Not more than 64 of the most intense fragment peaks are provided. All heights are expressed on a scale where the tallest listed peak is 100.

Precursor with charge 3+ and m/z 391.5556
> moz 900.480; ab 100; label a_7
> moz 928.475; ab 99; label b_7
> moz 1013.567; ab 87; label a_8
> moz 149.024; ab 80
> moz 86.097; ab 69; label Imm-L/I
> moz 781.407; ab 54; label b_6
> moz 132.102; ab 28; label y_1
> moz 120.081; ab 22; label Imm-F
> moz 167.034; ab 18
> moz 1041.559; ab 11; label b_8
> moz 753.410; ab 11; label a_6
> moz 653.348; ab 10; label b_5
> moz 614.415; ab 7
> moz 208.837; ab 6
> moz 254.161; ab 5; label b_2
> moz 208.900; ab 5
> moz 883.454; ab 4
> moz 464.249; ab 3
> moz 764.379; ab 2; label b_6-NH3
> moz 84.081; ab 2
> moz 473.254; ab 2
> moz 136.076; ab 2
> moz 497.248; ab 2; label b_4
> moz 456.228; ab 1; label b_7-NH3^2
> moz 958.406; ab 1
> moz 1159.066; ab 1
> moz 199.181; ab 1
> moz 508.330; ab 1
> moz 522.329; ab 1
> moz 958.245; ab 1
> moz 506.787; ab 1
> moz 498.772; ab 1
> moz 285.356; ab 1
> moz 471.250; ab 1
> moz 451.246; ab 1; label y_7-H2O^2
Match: RPQDRQFIL
Est. probability: 99%
Modifications: none; Molecular formula: C52H85N17O14; Theoretical neutral mass: 1171.6462 Da; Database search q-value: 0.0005; Source protein: T cell receptor beta variable 30 (TRBV30, A0A0K0K1B3); Organism: Homo sapiens; Stretches of unproven order: R1-P2, Q3-D4

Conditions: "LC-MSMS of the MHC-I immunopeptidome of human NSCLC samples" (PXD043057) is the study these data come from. Biological source: Homo sapiens. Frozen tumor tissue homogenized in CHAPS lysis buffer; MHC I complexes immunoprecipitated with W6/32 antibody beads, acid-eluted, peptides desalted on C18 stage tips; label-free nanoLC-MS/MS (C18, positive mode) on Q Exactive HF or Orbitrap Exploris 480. Sample conditions: material: lung tumor tissue; clinical group: non-small cell lung carcinoma; extract: MHC class I immunoprecipitation (W6/32), eluted peptides. No protease was added before measurement.